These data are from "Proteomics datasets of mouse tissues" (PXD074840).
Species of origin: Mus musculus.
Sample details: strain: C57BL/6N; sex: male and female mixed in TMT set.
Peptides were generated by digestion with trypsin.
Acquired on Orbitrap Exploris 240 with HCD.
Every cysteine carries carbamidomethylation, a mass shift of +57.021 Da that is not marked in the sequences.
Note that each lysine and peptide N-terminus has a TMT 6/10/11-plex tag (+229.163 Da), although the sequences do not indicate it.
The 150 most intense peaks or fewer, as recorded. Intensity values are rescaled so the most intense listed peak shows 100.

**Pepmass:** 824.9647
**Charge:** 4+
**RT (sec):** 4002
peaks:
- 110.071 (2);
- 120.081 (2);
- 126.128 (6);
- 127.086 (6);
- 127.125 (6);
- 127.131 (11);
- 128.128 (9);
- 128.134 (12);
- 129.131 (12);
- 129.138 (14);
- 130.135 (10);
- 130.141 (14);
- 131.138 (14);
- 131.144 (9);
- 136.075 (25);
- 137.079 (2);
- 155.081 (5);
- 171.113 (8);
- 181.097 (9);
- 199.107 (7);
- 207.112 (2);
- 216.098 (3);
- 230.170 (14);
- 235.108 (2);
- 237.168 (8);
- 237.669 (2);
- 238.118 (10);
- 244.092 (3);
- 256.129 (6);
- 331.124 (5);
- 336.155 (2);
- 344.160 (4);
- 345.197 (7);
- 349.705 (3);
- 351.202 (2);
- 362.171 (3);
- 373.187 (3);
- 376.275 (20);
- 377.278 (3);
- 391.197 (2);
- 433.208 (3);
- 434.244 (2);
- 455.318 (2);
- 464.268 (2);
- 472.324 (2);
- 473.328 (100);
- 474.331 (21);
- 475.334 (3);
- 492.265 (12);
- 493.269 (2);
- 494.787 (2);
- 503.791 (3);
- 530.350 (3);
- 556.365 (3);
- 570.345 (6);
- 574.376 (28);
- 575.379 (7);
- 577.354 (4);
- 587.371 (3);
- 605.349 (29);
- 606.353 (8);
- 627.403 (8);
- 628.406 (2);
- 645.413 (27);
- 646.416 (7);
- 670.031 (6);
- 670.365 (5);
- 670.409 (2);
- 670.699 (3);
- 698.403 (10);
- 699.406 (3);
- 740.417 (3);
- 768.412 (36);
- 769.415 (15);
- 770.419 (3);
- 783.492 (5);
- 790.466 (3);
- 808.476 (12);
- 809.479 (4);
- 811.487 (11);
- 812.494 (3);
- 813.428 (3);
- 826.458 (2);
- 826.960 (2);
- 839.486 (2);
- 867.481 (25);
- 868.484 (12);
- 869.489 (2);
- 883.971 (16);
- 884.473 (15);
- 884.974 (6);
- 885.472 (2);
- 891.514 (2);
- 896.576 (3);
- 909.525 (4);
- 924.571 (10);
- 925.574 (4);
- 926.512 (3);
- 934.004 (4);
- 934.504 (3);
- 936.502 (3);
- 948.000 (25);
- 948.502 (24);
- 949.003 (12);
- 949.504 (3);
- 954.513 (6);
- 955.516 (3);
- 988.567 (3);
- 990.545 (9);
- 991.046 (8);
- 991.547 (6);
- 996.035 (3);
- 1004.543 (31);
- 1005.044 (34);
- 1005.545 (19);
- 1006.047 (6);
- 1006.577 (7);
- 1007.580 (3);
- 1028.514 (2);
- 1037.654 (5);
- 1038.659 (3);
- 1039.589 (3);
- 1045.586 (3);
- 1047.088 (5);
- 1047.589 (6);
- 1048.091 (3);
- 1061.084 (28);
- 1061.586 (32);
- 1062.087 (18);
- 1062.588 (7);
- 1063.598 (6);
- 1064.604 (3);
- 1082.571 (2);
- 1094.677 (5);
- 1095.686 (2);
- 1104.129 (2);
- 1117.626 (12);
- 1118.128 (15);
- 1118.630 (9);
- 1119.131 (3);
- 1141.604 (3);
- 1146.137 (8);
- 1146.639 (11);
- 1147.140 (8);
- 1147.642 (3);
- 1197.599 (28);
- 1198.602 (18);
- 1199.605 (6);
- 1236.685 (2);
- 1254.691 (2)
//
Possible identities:
* DFIYVSQDPKDQLLLGPTYATPK, probability 0.99
Mass error: -0.5 ppm | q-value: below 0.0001 | Source protein: Trifunctional enzyme subunit beta, mitochondrial (Hadhb, Q99JY0) | Location: 340-362 | Residues the ladder does not order: P9-D11
Labelled peaks:
m/z 120.08: imm. F
m/z 126.13: reporter
m/z 127.09: internal GP-CO
m/z 127.13: reporter
m/z 127.13: reporter
m/z 128.13: reporter
m/z 128.13: reporter
m/z 129.13: reporter
m/z 129.14: reporter
m/z 130.14: reporter
m/z 130.14: reporter
m/z 131.14: reporter
m/z 131.14: reporter
m/z 136.08: imm. Y
m/z 137.08: imm. Y M+1
m/z 155.08: internal GP
m/z 171.11: internal LG
m/z 181.10: internal PT-H2O
m/z 199.11: internal PT
m/z 207.11: internal YA-CO
m/z 216.10: internal SQ
m/z 230.17: whole tag
m/z 235.11: internal YA
m/z 237.17: y2(2+)
m/z 237.67: y2(2+) M+1
m/z 238.12: internal GPT-H2O
m/z 244.09: internal QD
m/z 256.13: internal GPT
m/z 331.12: internal SQD
m/z 336.16: internal TYA
m/z 344.16: internal PTY-H2O
m/z 345.20: b1
m/z 362.17: internal PTY
m/z 376.28: y1
m/z 377.28: y1 M+1
m/z 433.21: internal PTYA
m/z 455.32: y2-H2O
m/z 464.27: a2
m/z 473.33: y2
m/z 474.33: y2 M+1
m/z 475.33: y2 M+2
m/z 492.27: b2
m/z 493.27: b2 M+1
m/z 494.79: y7-H2O(2+)
m/z 503.79: y7(2+)
m/z 556.37: y3-H2O
m/z 570.35: internal DPK
m/z 574.38: y3
m/z 575.38: y3 M+1
m/z 577.35: a3
m/z 605.35: b3
m/z 606.35: b3 M+1
m/z 627.40: y4-H2O
m/z 628.41: y4-H2O M+1
m/z 645.41: y4
m/z 646.42: y4 M+1
m/z 698.40: internal QDPK
m/z 699.41: internal QDPK M+1
m/z 740.42: a4
m/z 768.41: b4
m/z 769.42: b4 M+1
m/z 770.42: b4 M+2
m/z 790.47: y5-H2O
m/z 808.48: y5
m/z 809.48: y5 M+1
m/z 811.49: internal PKDQL
m/z 812.49: internal PKDQL M+1
m/z 839.49: a5
m/z 867.48: b5
m/z 868.48: b5 M+1
m/z 869.49: b5 M+2
m/z 883.97: b11(2+)
m/z 884.47: b11(2+) M+1
m/z 884.97: b11(2+) M+2
m/z 885.47: b11(2+) M+3
m/z 891.51: y6-H2O
m/z 909.53: y6
m/z 924.57: internal PKDQLL
m/z 925.57: internal PKDQLL M+1
m/z 926.51: a6
m/z 936.50: b6-H2O
m/z 948.00: b12(2+)
m/z 948.50: b12(2+) M+1
m/z 949.00: b12(2+) M+2
m/z 949.50: b12(2+) M+3
m/z 954.51: b6
m/z 955.52: b6 M+1
m/z 988.57: y7-H2O
m/z 996.04: b13-NH3(2+)
m/z 1004.54: b13(2+)
m/z 1005.04: b13(2+) M+1
m/z 1005.55: b13(2+) M+2
m/z 1006.05: b13(2+) M+3
m/z 1006.58: y7
m/z 1007.58: y7 M+1
m/z 1045.59: y8-H2O
m/z 1061.08: b14(2+)
m/z 1061.59: b14(2+) M+1
m/z 1062.09: b14(2+) M+2
m/z 1062.59: b14(2+) M+3
m/z 1082.57: b7
m/z 1117.63: b15(2+)
m/z 1118.13: b15(2+) M+1
m/z 1118.63: b15(2+) M+2
m/z 1119.13: b15(2+) M+3
m/z 1146.14: b16(2+)
m/z 1146.64: b16(2+) M+1
m/z 1147.14: b16(2+) M+2
m/z 1147.64: b16(2+) M+3
m/z 1197.60: b8
m/z 1198.60: b8 M+1
m/z 1199.61: b8 M+2
m/z 1236.69: b18-NH3(2+)